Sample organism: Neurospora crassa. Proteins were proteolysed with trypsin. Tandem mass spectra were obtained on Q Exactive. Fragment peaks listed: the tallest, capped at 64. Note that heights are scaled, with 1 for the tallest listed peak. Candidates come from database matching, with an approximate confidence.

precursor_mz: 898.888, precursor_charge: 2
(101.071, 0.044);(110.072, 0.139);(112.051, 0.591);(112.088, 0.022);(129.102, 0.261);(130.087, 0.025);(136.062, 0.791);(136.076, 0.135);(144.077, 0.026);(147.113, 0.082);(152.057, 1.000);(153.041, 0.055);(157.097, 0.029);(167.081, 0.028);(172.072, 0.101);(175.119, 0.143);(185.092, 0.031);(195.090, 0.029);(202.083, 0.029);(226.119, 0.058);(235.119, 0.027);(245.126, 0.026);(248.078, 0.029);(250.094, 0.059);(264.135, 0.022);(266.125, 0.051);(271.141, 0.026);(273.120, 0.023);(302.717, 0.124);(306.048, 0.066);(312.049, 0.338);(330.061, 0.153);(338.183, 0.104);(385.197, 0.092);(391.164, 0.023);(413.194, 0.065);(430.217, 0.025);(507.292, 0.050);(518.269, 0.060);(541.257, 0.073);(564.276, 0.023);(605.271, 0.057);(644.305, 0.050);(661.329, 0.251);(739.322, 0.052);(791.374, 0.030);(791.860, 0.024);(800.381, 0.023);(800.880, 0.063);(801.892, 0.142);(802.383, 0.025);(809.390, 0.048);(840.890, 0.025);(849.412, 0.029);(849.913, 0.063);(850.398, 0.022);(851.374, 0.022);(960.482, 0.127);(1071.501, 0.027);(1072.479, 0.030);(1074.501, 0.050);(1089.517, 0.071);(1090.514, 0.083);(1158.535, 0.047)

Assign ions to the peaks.
175.119 is y1 +R | 338.183 is y2 +Y | 564.276 is y4 +PE | 661.329 is y5 +P | 960.482 is y8 +PTT | 1089.517 is y9 +E | 413.194 is b4 | 541.257 is b5 +Q | 644.305 is y5-NH3 | 1071.501 is y9-H2O | 1072.479 is y9-NH3 | 1158.535 is y10-H3PO4 | 739.322 is b7-H3PO4 | 385.197 is a4 | 849.913 is prec-H3PO4^2 | 266.125 is int AGH | 101.071 is Q immonium | 110.072 is H immonium | 112.088 is R-NH3 immonium | 136.076 is Y immonium | 1090.514 is y9 iso1

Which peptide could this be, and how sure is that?
FAGHQS(ph)EPTTPPEYR
Probability correct: 99%